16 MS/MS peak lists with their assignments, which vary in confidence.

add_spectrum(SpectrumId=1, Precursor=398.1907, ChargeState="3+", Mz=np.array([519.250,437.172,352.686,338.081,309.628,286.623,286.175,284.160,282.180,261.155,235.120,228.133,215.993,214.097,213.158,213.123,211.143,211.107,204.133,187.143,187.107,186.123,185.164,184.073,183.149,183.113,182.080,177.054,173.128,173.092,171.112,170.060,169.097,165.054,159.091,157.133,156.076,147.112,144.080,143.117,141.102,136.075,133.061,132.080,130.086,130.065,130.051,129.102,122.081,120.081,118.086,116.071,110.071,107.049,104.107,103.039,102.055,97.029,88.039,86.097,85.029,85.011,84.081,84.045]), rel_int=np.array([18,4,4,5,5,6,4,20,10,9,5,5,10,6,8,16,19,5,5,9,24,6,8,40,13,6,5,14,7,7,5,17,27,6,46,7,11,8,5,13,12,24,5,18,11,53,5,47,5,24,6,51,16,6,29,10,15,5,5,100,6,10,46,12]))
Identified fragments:
147.112 y1 +K
204.133 y2 +G
261.155 y3 +G
519.250 y6 +GSN
352.686 y8^2 +GK
129.102 y1-H2O
130.086 y1-NH3
186.123 y2-H2O
187.107 y2-NH3
84.081 imm K-NH3
88.039 imm D
159.091 imm W
Possible peptides:
- WWDGKGSNGGK as its M+1 isotope	0.85
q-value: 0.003
Stretches of unproven order: W1-D3, G4-K5, G6-N8

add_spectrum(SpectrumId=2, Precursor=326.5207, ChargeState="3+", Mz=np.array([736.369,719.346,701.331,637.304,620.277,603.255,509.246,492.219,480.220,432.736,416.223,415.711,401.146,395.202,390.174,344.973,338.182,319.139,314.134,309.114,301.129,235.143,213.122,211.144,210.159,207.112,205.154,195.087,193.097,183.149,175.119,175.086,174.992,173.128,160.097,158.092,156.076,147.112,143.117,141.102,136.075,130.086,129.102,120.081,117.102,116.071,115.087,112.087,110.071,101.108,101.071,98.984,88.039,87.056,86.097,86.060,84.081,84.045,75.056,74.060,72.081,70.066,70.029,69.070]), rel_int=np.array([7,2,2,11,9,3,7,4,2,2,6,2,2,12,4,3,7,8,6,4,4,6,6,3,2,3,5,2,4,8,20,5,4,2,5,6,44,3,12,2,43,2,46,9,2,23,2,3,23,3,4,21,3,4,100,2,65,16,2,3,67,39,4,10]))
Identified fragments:
175.119 y1 +R
338.182 y2 +Y
395.202 y3 +G
509.246 y4 +N
637.304 y5 +Q
736.369 y6 +V
432.736 y7^2 +K
158.092 y1-NH3
492.219 y4-NH3
620.277 y5-NH3
719.346 y6-NH3
72.081 imm V
84.045 imm Q-NH3
84.081 imm K-NH3
86.097 imm L/I
87.056 imm N
101.071 imm Q
101.108 imm K
112.087 imm R-NH3
136.075 imm Y
Possible peptides:
- IKVQNGYR	0.99
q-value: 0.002
Stretches of unproven order: none

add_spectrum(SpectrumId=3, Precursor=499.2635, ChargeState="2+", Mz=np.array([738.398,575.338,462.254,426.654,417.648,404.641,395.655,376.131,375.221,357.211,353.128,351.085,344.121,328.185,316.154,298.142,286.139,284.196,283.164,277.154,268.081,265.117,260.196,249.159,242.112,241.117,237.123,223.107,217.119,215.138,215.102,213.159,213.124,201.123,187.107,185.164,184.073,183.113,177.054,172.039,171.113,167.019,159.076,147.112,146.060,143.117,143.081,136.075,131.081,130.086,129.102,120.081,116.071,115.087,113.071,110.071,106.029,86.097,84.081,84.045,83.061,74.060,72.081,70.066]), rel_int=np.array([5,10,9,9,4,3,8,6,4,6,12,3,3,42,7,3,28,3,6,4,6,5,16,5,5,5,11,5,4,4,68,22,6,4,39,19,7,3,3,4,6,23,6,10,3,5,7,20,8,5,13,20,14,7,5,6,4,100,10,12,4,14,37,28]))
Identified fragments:
147.112 y1 +K
260.196 y2 +L
375.221 y3 +D
462.254 y4 +S
575.338 y5 +L
738.398 y6 +Y
159.076 b2 +AS
129.102 y1-H2O
130.086 y1-NH3
357.211 y3-H2O
242.112 b3-H2O
131.081 a2
74.060 imm T
84.081 imm K-NH3
86.097 imm L/I
136.075 imm Y
Possible peptides:
- ASTYLSDLK	0.98
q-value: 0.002
Stretches of unproven order: A1-S2

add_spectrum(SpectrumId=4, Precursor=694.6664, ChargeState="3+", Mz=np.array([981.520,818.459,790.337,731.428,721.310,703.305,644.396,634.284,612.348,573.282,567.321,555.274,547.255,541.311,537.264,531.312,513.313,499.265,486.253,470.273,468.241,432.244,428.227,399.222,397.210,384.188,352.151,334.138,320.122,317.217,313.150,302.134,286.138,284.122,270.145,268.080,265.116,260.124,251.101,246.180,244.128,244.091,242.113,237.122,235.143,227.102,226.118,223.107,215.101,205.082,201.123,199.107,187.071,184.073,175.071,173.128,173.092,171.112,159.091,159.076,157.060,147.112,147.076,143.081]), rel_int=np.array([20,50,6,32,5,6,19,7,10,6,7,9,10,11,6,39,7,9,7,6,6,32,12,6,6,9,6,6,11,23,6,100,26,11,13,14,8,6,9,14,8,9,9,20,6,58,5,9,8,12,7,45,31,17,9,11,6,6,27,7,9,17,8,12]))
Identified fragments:
147.112 y1 +K
246.180 y2 +V
317.217 y3 +A
432.244 y4 +D
531.312 y5 +V
644.396 y6 +I
731.428 y7 +S
818.459 y8 +S
981.520 y9 +Y
143.081 b2 +AA
244.128 b3 +T
226.118 b3-H2O
384.188 b5-H2O
547.255 b6-H2O
634.284 b7-H2O
721.310 b8-H2O
242.113 int(TGT-H2O)
260.124 int(TGT)
286.138 int(VDA)
334.138 int(TYS-H2O)
352.151 int(TYS)
399.222 int(IVDA)
Possible peptides:
- AATGTYSSSSSTYSSIVDAVK	0.99
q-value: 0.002
Stretches of unproven order: G4-T12

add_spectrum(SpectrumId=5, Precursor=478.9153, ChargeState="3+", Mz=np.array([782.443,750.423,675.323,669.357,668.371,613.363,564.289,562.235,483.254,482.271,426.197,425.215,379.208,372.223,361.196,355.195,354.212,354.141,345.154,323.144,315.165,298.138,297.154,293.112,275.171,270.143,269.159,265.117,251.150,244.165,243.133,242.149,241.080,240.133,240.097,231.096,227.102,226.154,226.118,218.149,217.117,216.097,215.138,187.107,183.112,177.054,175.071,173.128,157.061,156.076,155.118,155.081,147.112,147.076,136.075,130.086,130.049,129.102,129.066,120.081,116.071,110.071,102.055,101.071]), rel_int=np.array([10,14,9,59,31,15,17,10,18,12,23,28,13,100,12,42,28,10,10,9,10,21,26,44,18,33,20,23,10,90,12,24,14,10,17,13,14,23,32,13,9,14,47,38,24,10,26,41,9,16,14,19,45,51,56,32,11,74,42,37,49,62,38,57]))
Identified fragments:
147.112 y1 +K
218.149 y2 +A
275.171 y3 +G
372.223 y4 +P
613.363 y6 +LQ
750.423 y7 +H
243.133 b2 +IE
129.102 y1-H2O
130.086 y1-NH3
354.212 y4-H2O
355.195 y4-NH3
483.254 y5-NH3
215.138 a2
226.118 int(PGA)
323.144 int(NAH)
379.208 int(HLQ)
101.071 imm Q
102.055 imm E
110.071 imm H
Possible peptides:
- IEEQNAHLQPGAK	0.99
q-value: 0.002
Stretches of unproven order: I1-E2, E3-A6, L8-Q9

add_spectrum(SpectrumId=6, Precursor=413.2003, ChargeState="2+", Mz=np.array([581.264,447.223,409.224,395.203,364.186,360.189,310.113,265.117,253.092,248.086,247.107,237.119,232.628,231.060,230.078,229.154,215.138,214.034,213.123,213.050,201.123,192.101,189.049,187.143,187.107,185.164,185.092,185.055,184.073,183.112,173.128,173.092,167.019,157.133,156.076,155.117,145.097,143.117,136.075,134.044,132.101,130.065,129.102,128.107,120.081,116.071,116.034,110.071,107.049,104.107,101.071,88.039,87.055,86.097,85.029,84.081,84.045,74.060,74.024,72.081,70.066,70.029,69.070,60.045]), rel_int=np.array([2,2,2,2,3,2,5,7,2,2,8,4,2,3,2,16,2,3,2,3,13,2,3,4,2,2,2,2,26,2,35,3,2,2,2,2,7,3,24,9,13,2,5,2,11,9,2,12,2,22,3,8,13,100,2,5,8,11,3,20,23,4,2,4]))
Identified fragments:
134.044 y1 +D
248.086 y2 +N
201.123 b2 +SI
364.186 b3 +Y
116.034 y1-H2O
230.078 y2-H2O
231.060 y2-NH3
183.112 b2-H2O
447.223 b4-H2O
60.045 a1
173.128 a2
187.143 int(TL-CO)
215.138 int(TL)
247.107 int(YT-H2O)
265.117 int(YT)
74.060 imm T
86.097 imm L/I
87.055 imm N
88.039 imm D
136.075 imm Y
Possible peptides:
- SIYTLND	0.35

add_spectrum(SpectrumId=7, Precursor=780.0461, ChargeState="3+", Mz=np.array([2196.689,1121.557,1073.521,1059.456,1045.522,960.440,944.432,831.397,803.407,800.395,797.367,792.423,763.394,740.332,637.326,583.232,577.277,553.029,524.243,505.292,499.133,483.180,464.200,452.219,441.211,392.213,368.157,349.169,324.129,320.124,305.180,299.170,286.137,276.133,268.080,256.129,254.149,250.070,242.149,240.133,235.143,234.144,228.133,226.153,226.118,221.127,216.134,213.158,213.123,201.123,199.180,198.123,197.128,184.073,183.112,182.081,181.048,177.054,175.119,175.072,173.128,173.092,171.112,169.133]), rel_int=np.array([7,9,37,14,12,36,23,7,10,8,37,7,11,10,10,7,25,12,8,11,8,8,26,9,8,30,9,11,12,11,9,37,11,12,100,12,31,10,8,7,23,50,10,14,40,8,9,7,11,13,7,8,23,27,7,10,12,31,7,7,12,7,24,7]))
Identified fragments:
234.144 y2 +SK
349.169 y3 +D
464.200 y4 +D
577.277 y5 +I
740.332 y6 +Y
797.367 y7 +G
944.432 y8 +F
1059.456 y9 +D
171.112 b2 +AV
299.170 b3 +Q
792.423 b7
216.134 y2-H2O
226.118 int(APG)
254.149 int(PGV)
320.124 int(DFG)
324.129 int(HDA)
368.157 int(FGY)
Possible peptides:
- AVQLKHDAPGVYDFGYIDDSK	0.99
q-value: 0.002
Stretches of unproven order: A1-V2, L4-D7, A8-Y12, S20-K21

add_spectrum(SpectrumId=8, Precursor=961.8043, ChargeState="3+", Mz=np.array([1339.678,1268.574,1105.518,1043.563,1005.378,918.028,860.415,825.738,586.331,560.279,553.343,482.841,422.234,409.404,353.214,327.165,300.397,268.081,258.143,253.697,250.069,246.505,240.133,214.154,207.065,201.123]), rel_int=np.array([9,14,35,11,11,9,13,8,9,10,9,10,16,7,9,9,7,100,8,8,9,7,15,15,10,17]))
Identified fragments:
560.279 y5
860.415 y8 +TQA
1105.518 y11 +GST
1268.574 y12 +Y
214.154 a2
240.133 int(TVG-H2O)
258.143 int(TVG)
Possible peptides:
- QIATATVGGKSWEVWYGSTTQAGAEQR as its M+1 isotope	0.55

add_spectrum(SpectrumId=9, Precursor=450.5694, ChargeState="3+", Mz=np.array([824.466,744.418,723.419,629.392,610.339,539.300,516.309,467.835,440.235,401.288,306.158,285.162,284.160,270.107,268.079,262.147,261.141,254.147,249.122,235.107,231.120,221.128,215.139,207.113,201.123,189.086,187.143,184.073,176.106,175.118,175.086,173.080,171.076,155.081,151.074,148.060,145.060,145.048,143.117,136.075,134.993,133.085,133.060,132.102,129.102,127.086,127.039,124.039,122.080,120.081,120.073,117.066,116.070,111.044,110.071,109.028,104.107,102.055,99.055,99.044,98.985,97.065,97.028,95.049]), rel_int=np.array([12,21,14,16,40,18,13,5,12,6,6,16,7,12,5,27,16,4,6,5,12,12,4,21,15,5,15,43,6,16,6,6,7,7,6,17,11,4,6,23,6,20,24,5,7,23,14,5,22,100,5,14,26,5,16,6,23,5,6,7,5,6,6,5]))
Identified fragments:
175.118 y1 +R
440.235 y3 +QH
539.300 y4 +V
610.339 y5 +A
723.419 y6 +I
824.466 y7 +T
145.060 b2 +GS
117.066 a2
110.071 imm H
120.081 imm F
Possible peptides:
- GSSFFTIAVQHR	0.99
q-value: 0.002
Stretches of unproven order: G1-S2, S3-F5, Q10-H11

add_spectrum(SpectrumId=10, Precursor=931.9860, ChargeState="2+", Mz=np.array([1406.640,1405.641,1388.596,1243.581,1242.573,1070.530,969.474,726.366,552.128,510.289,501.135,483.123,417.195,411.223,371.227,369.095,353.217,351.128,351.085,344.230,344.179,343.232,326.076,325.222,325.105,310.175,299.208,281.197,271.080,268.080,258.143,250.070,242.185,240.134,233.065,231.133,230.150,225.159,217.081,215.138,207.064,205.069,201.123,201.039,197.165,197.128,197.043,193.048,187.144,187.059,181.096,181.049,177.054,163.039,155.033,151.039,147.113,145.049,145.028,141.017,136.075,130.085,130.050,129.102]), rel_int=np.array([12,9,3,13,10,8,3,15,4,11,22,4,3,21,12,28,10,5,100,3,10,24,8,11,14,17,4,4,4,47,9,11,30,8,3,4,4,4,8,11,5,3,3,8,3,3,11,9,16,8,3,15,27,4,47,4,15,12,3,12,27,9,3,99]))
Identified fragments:
147.113 y1 +K
310.175 y2 +Y
411.223 y3 +T
510.289 y4 +V
726.366 y6 +SE
969.474 y9 +GSV
1070.530 y10 +T
1242.573 y12 +GD
1405.641 y13 +Y
242.185 b2 +IK
343.232 b3 +T
129.102 y1-H2O
130.085 y1-NH3
225.159 b2-NH3
325.222 b3-H2O
417.195 int(SEVT)
136.075 imm Y
1243.581 y12+i
1406.640 y13+i
Possible peptides:
- IKTIYGDTGSVSEVTYK as its M+2 isotope	0.99
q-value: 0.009
Stretches of unproven order: I1-K2, G6-D7, G9-V11, S12-E13

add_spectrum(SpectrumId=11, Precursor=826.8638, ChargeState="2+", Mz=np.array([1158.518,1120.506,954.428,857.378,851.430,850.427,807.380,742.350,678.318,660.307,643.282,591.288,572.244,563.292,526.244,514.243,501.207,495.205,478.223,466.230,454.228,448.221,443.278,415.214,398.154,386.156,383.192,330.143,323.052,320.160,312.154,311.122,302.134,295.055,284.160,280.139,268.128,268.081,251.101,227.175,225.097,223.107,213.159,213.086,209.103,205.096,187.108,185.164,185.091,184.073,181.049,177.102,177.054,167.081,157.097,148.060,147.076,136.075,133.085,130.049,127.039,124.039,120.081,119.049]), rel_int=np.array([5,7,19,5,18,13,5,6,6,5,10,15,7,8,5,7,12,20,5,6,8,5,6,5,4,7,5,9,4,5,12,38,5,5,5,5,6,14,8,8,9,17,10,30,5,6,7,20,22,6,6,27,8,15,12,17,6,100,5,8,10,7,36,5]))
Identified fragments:
148.060 y1 +E
311.122 y2 +Y
398.154 y3 +S
495.205 y4 +P
205.096 b2 +GF
1158.518 b11
130.049 y1-H2O
177.102 a2
280.139 int(AAH)
312.154 int(PDV)
383.192 int(PDVA)
454.228 int(PDVAA)
501.207 int(HSFE)
591.288 int(PDVAAH)
120.081 imm F
136.075 imm Y
Possible peptides:
- GFPDVAAHSFEPSYE	0.65

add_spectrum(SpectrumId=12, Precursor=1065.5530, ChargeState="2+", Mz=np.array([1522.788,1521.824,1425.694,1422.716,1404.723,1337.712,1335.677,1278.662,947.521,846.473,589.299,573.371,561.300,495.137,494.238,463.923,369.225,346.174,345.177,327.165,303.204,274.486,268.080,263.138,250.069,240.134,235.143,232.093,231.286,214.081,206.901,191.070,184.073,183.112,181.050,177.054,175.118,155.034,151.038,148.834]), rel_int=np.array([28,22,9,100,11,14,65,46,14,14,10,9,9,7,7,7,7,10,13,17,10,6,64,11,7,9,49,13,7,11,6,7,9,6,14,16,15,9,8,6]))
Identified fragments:
175.118 y1 +R
573.371 y5
846.473 y8 +SGE
947.521 y9 +T
1278.662 y12 +PSF
1335.677 y13 +G
1422.716 y14 +S
263.138 b2 +YV
1404.723 y14-H2O
589.299 b6-H2O
235.143 a2
214.081 int(SGS-H2O)
232.093 int(SGS)
345.177 int(SGSL)
Possible peptides:
- YVSGSLVSGPSFTSGEVVSLR as its M+2 isotope	0.90
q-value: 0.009
Protein: Alpha-L-arabinofuranosidase B (abfB, P42255)
Stretches of unproven order: Y1-V2, S3-V7, P10-F12, S14-E16, V17-L20

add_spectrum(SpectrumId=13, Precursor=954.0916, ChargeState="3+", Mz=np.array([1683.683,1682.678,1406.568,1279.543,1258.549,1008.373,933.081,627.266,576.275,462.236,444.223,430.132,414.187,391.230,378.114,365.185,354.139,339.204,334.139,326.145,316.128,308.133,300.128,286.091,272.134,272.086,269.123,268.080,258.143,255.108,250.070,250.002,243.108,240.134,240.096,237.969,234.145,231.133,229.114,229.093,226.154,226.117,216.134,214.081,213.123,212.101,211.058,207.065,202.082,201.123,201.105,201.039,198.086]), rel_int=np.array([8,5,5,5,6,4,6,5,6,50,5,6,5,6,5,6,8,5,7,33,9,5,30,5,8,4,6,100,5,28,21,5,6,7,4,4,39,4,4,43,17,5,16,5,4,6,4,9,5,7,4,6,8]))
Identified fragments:
234.145 y2 +SK
365.185 y3 +M
462.236 y4 +P
576.275 y5 +N
1258.549 y11
229.093 b3 +GGN
300.128 b4 +A
216.134 y2-H2O
444.223 y4-H2O
354.139 b5-NH3
272.134 a4
240.134 int(GSL-H2O)
243.108 int(GNA)
258.143 int(GSL)
Possible peptides:
- GGNAASGSLSTYYSGARPDYSGYNPMSK as its M+2 isotope	0.85
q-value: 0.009
Protein: Alpha-L-arabinofuranosidase B (abfB, P42255)
Stretches of unproven order: G1-N3, A5-R17, P18-Y23, S27-K28

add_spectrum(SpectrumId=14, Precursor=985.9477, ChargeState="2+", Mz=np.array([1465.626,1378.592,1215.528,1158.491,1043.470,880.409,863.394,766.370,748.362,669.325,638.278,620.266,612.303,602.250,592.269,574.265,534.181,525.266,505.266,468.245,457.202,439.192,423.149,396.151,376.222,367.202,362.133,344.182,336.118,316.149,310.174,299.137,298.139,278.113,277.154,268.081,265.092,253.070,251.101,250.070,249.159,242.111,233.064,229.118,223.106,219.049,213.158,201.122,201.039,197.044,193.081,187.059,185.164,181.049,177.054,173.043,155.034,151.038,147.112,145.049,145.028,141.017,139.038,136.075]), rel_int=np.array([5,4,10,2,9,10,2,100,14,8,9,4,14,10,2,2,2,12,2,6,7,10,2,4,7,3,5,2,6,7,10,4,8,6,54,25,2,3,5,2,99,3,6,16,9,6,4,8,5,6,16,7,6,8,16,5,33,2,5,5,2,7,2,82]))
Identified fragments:
147.112 y1 +K
310.174 y2 +Y
468.245 y4 +GT
525.266 y5 +G
612.303 y6 +S
669.325 y7 +G
766.370 y8 +P
880.409 y9 +N
1043.470 y10 +Y
1158.491 y11 +D
1215.528 y12 +G
1378.592 y13 +Y
1465.626 y14 +S
277.154 b2 +YI
376.222 b3 +V
505.266 b4 +E
748.362 y8-H2O
863.394 y9-NH3
249.159 a2
185.164 int(IV-CO)
201.122 int(VE-CO)
213.158 int(IV)
223.106 int(SY-CO)
229.118 int(VE)
242.111 int(PGS)
251.101 int(SY)
278.113 int(YN)
298.139 int(VES-H2O)
299.137 int(PGSG)
316.149 int(VES)
336.118 int(YGD)
423.149 int(SYGD)
457.202 int(PGSGGT)
136.075 imm Y
Possible peptides:
- YIVESYGDYNPGSGGTYK as its M+1 isotope	0.99
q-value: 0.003
Stretches of unproven order: Y1-I2, G15-T16

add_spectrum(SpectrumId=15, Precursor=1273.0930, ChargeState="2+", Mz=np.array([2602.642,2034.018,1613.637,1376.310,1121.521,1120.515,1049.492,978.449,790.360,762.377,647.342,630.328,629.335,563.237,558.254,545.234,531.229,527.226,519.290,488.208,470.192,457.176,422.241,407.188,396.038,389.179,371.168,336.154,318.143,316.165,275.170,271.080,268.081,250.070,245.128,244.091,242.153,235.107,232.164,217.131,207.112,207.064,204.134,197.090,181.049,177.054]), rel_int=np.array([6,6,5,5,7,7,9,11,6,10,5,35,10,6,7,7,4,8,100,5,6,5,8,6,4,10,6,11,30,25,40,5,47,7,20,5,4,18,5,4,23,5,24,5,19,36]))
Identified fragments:
204.134 y2 +GK
275.170 y3 +A
422.241 y4 +F
519.290 y5 +P
647.342 y6 +Q
762.377 y7 +D
978.449 y9 +SE
1049.492 y10 +A
1120.515 y11 +A
235.107 b2 +SF
336.154 b3 +T
407.188 b4 +A
630.328 y6-NH3
318.143 b3-H2O
389.179 b4-H2O
207.112 a2
217.131 int(PF-CO)
244.091 int(DQ)
245.128 int(PF)
316.165 int(PFA)
1121.521 y11+i
Possible peptides:
- SFTASSLGGEWTAQAASEDQPFAGK as its M+2 isotope	0.98
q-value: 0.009
Stretches of unproven order: S1-F2, S5-Q14, S17-E18, G24-K25

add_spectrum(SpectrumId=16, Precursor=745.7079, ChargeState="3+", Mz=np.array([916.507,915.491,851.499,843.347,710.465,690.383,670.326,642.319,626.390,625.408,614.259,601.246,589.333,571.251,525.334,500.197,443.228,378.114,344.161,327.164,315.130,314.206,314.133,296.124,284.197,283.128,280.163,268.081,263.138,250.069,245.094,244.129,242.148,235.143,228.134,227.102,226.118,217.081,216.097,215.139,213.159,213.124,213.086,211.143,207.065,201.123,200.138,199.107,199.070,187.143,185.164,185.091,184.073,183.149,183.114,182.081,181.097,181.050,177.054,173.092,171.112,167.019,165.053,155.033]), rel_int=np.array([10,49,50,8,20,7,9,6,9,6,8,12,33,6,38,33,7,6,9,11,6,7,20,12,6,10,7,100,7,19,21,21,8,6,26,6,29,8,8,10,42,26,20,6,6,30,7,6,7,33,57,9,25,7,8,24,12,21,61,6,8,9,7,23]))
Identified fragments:
589.333 y5
690.383 y6 +T
915.491 y8 +PQ
213.159 b2 +VL
314.206 b3 +T
525.334 y5-CH4SO
851.499 y8-CH4SO
185.164 a2
Possible peptides:
- VLTPDTADTNQYPQTPM(ox)VVK as its M+1 isotope	0.70

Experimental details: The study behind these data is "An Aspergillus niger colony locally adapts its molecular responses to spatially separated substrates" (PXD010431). The sample comes from Aspergillus niger. The study asks whether a single Aspergillus niger colony adapts its molecular responses locally when different parts of it grow on spatially separated carbon substrates (glucose, wheat bran, sugar beet pulp). Colony sections were profiled by transcriptomics, proteomics and metabolomics; this dataset holds a proteomics run. Recorded for this sample: extract: tryptic peptides. enzyme=trypsin. Note that the instrument was Q Exactive.